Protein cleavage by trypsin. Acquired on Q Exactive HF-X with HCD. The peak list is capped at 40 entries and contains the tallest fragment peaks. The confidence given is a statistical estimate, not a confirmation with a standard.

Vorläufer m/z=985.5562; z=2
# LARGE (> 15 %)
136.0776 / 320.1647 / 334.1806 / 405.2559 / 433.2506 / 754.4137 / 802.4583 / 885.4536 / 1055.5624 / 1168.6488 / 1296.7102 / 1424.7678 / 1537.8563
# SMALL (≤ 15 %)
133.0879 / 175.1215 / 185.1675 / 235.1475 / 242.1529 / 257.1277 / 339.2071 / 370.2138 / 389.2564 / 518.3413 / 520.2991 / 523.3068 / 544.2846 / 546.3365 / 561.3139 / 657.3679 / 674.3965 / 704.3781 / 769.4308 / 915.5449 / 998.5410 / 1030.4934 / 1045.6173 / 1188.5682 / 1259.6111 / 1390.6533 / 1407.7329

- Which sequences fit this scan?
  IGYVIQQIGLMPHMTIR (0.99)

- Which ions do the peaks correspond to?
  [(136.0776, "immonium Y"), (175.1215, "y1"), (242.1529, "int(IQ)"), (257.1277, "int(QQ)"), (320.1647, "int(GYV)"), (334.1806, "b3"), (370.2138, "int(IQQ)"), (389.2564, "y3"), (405.2559, "a4"), (433.2506, "b4"), (518.3413, "a5"), (520.2991, "y4"), (546.3365, "b5"), (657.3679, "b6-NH3"), (674.3965, "b6"), (704.3781, "y12-NH3++"), (754.4137, "y6"), (769.4308, "y13++"), (802.4583, "b7"), (885.4536, "y7"), (915.5449, "b8"), (998.5410, "y8"), (1055.5624, "y9"), (1168.6488, "y10"), (1296.7102, "y11"), (1407.7329, "y12-NH3"), (1424.7678, "y12"), (1537.8563, "y13")]

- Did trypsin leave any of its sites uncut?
  No missed cleavages.